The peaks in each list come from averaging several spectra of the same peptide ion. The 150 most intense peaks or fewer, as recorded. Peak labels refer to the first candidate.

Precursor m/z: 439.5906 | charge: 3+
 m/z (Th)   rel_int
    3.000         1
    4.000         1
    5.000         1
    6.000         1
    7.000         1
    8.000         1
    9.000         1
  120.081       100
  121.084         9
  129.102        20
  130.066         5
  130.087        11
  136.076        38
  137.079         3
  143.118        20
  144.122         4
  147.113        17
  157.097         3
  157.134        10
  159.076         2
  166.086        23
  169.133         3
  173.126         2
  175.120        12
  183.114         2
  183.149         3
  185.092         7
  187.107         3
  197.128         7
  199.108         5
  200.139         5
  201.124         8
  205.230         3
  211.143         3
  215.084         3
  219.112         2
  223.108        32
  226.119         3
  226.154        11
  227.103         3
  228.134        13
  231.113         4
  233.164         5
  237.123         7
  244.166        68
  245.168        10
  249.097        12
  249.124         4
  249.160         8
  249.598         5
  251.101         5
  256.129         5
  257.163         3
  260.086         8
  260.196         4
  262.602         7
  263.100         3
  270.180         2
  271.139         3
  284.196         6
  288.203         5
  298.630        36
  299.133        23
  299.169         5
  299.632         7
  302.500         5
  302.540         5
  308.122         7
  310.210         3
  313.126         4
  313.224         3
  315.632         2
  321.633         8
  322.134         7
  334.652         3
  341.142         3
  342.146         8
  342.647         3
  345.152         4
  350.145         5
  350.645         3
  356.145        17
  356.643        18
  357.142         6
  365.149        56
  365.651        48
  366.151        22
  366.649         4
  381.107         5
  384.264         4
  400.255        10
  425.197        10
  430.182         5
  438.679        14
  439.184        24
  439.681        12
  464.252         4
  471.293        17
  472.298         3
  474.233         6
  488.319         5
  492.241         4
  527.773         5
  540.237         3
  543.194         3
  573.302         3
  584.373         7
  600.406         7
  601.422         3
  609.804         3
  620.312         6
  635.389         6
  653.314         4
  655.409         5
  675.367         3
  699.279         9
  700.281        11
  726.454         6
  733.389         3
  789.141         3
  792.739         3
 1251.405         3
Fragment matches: 147.113 y1 | 244.166 y2 | 400.255 y4 | 471.293 y5 | 584.373 y6 | 655.409 y7 | 726.454 y8 | 251.101 b2 | 308.122 b3 | 492.241 b5 | 733.389 b8 | 129.102 y1-H2O | 130.087 y1-NH3 | 226.154 y2-H2O | 474.233 b5-H2O | 573.302 b6-H2O | 223.108 a2 | 464.252 a5 | 228.134 int. AGV | 284.196 int. LAV | 136.076 imm Y | 137.079 imm Y 13C | 245.168 y2 13C | 472.298 y5 13C
Candidate sequences:
1) SYGLAVAALAGVPK: confident
Formula: C61H101N15O17
Calculated monoisotopic mass: 1315.7500 Da
Share of listed intensity explained: 28%
Cleavages seen: 10 of 13
Source protein: DNA mismatch repair protein MutS (mutS, P23909)
Position in protein: 770-783
Organism: Escherichia coli
Residues whose order the peaks leave open: S1-Y2, L4-A5, G11-V12

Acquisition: organism=Escherichia coli. The fragmentation method was HCD.